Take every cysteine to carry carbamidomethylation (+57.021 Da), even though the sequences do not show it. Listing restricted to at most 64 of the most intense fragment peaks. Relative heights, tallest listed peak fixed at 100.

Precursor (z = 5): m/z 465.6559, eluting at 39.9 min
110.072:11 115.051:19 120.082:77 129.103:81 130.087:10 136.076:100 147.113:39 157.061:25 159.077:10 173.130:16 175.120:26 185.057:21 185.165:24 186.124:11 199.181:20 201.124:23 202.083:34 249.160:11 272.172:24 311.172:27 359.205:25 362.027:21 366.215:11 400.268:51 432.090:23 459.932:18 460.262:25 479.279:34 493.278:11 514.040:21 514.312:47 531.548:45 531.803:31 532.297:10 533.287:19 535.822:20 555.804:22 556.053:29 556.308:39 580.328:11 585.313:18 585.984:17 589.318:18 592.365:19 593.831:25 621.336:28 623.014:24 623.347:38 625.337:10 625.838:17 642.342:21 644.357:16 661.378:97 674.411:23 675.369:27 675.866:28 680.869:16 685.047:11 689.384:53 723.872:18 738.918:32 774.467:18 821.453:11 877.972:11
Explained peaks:
* 147.113 = y1
* 400.268 = y3
* 514.312 = y4
* 661.378 = y5
* 774.467 = y6
* 689.384 = y10++
* 738.918 = y11++
* 585.313 = y13+++
* 623.014 = y14+++
* 202.083 = b2
* 625.838 = b11++
* 642.342 = b16+++
* 129.103 = y1-H2O
* 130.087 = y1-NH3
* 644.357 = y5-NH3
* 680.869 = y10-NH3++
* 185.057 = b2-NH3
* 186.124 = GK internal
* 110.072 = imm H
* 120.082 = imm F
* 136.076 = imm Y
* 623.347 = y14+++ M+1
Possible peptides:
#1 SNAGKINYVFRHYIFNPRK [99%]
Molecular formula: C108H162N32O26; Error: +4.0 ppm; Share of listed intensity explained: 48%; Bond coverage: 11 of 18; Protein match: UDP-glucose:glycoprotein glucosyltransferase 1 (UGGT1, Q9NYU2); Precursor neutral mass: 2323.243 Da

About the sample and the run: The sample derives from Homo sapiens. The protease used was trypsin. The data were collected using HCD fragmentation.